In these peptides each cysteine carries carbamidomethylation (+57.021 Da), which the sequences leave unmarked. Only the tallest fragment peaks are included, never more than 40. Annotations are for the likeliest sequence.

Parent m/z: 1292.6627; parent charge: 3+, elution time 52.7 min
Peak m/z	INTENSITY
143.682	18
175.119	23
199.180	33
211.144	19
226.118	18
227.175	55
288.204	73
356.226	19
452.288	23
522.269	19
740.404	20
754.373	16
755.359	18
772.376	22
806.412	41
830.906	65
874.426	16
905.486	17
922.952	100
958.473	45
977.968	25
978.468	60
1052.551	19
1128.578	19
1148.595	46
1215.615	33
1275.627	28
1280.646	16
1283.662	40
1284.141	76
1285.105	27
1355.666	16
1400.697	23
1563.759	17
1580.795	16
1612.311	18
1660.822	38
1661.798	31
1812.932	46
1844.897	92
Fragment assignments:
175.119 y1
199.180 a2
211.144 int. PL
226.118 int. PQ
227.175 b2
288.204 y2
452.288 int. QPLL
740.404 y6
830.906 y15(2+)
874.426 y16(2+)
922.952 y17(2+)
958.473 y8
977.968 y18-H2O(2+)
978.468 y18-NH3(2+)
1128.578 y10
1148.595 y21(2+)
1215.615 y11
1280.646 b14-H2O
1355.666 b15
1400.697 y13
1563.759 y14
1580.795 b17
1660.822 y15
1844.897 y17
Candidate: LLLEGQGESGGGSLGPQPLLQPSPYGQSGISMSHLDLR
Confidence: 90%
Could also be: none
Calculated mass: 3874.9524 Da | Precursor error: +3.6 ppm | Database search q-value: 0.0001 | From protein: Signal transducer and activator of transcription (STAT6, F1MGJ4) | Protein positions: 805-842 | Species: Bos taurus

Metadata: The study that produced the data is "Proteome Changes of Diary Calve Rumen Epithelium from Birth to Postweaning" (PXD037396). The sample derives from Bos taurus. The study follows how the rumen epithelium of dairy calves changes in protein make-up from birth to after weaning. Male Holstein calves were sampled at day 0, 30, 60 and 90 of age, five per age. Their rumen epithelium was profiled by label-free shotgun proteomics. Recorded for this sample: strain: Holstein; material: rumen epithelium. Peptides were produced with trypsin as the protease. Precursors were fragmented using HCD; instrument: Q Exactive HF.